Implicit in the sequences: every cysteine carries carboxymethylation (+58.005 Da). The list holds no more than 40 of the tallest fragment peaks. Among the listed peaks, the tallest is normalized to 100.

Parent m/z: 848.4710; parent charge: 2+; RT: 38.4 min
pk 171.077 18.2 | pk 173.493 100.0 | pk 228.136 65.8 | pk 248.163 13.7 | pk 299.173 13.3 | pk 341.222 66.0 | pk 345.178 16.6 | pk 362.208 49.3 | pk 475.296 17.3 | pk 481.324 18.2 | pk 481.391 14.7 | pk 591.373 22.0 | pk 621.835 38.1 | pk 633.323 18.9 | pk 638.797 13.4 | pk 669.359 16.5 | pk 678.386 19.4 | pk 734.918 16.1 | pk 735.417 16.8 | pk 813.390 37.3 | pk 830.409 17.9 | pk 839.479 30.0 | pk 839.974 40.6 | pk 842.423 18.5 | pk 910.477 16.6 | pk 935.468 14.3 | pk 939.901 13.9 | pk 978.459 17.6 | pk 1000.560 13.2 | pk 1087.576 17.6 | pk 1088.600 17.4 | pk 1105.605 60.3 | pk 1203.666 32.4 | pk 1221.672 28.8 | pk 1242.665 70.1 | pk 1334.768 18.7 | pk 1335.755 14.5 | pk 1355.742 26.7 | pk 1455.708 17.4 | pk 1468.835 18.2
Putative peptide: VQLLHSQNTSLINTK (prob. 99%)
Chemical formula: C73H126N22O24
Calculated monoisotopic mass: 1694.9315 Da
Precursor error: -2.4 ppm
Explained intensity: 65%
Annotated peaks: 248.16: y2 | 362.21: y3 | 475.30: y4 | 1105.61: y10 | 1242.67: y11 | 621.84: y11^2+ | 1355.74: y12 | 1468.84: y13 | 734.92: y13^2+ | 228.14: b2 | 341.22: b3 | 591.37: b5 | 678.39: b6 | 1221.67: b11 | 1334.77: b12 | 345.18: y3-NH3 | 1000.56: y9-H2O | 1087.58: y10-H2O | 669.36: y12-H2O^2+ | 1203.67: b11-H2O | 839.48: prec-H2O^2+ | 839.97: prec-NH3^2+ | 735.42: y13^2+ isotope

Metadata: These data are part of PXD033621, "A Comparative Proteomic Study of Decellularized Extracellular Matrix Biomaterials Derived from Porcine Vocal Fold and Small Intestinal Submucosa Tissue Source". The material is from Sus scrofa. Sample conditions: material: vocal fold; treatment: decellularized. Enzyme: trypsin. The mass spectrometer used for acquisition was Orbitrap Fusion.